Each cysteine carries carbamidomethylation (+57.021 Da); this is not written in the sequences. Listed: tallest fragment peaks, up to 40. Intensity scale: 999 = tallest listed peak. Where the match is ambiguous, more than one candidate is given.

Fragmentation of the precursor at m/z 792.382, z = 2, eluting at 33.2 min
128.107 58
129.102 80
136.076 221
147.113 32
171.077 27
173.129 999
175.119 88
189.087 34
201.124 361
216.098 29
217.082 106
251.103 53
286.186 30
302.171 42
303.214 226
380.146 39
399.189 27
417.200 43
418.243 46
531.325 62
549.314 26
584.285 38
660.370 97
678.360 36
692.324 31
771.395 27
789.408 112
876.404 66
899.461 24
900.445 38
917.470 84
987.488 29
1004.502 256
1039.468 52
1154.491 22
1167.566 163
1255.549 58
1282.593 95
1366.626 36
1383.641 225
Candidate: TVTDYSQEEIDRK
Est. probability: 99%
Modified residues: none
Explained intensity: 89%
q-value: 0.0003
Species: Treponema denticola
Residues the ladder does not order: T1-V2
Peak assignments: 173.129 (a2) | 201.124 (b2) | 1004.502 (y8) | 303.214 (y2) | 1383.641 (y11) | 136.076 (immonium Y) | 1167.566 (y9) | 789.408 (y6) | 217.082 (int(TD)) | 660.370 (y5) | 1282.593 (y10) | 917.470 (y7) | 129.102 (y1-H2O) | 531.325 (y4) | 251.103 (int(YS)) | 418.243 (y3) | 417.200 (b4) | 302.171 (b3) | 380.146 (int(TDY)) | 900.445 (y7-NH3) | 584.285 (y9²⁺) | 1366.626 (y11-NH3) | 189.087 (int(TD-CO)) | 147.113 (y1) | 692.324 (y11²⁺) | 286.186 (y2-NH3) | 216.098 (int(SQ)) | 771.395 (y6-H2O) | 399.189 (b4-H2O) | 899.461 (y7-H2O)

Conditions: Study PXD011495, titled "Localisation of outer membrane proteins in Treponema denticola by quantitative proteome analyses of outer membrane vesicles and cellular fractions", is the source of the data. The sample was taken from Treponema denticola ATCC 35405. Sample details: strain: ATCC 35405. The proteins underwent trypsin digestion. For these measurements the instrument was Q Exactive and fragmentation was done by HCD.